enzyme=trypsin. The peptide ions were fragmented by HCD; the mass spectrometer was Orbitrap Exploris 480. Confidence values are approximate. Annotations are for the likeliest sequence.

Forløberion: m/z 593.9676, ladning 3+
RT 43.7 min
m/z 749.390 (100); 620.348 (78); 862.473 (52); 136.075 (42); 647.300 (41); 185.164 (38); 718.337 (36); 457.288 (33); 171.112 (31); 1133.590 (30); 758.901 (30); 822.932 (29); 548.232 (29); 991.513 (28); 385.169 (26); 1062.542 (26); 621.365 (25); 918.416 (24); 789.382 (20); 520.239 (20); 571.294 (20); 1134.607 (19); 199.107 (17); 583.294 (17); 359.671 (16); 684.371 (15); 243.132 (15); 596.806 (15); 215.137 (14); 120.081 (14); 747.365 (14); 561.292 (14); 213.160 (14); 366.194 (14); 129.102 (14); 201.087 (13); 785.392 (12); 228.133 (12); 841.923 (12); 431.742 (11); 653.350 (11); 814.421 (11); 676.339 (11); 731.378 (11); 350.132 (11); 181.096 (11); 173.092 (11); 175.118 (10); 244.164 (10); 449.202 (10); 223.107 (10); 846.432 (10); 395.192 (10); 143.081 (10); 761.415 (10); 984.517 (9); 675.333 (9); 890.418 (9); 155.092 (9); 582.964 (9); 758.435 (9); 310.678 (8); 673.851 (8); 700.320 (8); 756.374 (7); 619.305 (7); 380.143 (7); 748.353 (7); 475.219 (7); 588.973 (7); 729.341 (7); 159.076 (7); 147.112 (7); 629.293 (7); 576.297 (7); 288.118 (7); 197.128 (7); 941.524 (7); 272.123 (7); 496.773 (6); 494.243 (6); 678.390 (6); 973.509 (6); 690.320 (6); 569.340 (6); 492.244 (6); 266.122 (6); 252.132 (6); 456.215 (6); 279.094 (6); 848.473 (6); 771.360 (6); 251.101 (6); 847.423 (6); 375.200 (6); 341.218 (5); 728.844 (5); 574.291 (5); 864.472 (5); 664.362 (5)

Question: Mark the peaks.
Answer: 129.102 = y1-18, 136.075 = Imm-Y, 143.081 = internal AA, 147.112 = y1, 171.112 = a2, 173.092 = internal TA, 181.096 = b2-18, 199.107 = b2, 201.087 = internal AE, 215.137 = internal EI-28, 243.132 = internal EI, 244.164 = y2, 251.101 = internal DY-28, 252.132 = b3-18, 272.123 = internal AAE, 279.094 = internal DY, 288.118 = internal TAD, 310.678 = y5^2, 350.132 = internal ADY, 366.194 = y6-18^2, 375.200 = y6^2, 385.169 = b4, 431.742 = y7^2, 449.202 = internal ADYV, 457.288 = y4, 520.239 = a5, 548.232 = b5, 619.305 = a6, 620.348 = y5, 629.293 = b6-18, 647.300 = b6, 700.320 = b7-18, 718.337 = b7, 731.378 = y6-18, 747.365 = y13-17^2, 749.390 = y6, 771.360 = b8-18, 841.923 = y15^2, 862.473 = y7, 890.418 = a9, 918.416 = b9, 973.509 = y8-18, 991.513 = y8, 1133.590 = y10

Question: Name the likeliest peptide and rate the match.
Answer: PTADYVAAEIEYGRPK, confident, 99%

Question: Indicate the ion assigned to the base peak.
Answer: m/z 749.390 is identified as y6, representing the last 6 residues (EYGRPK), charge 1+.

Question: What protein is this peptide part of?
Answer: Laminin-like protein epi-1 (epi-1, Q21313), residues 2748 to 2763; number of other genes with the same peptide: 1.

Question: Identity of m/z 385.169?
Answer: For m/z 385.169, the assignment is b4: the first 4 residues (PTAD), charge 1+.

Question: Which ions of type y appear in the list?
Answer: y1, y2, y4, y5, y6, y7, y8, y10 and y15.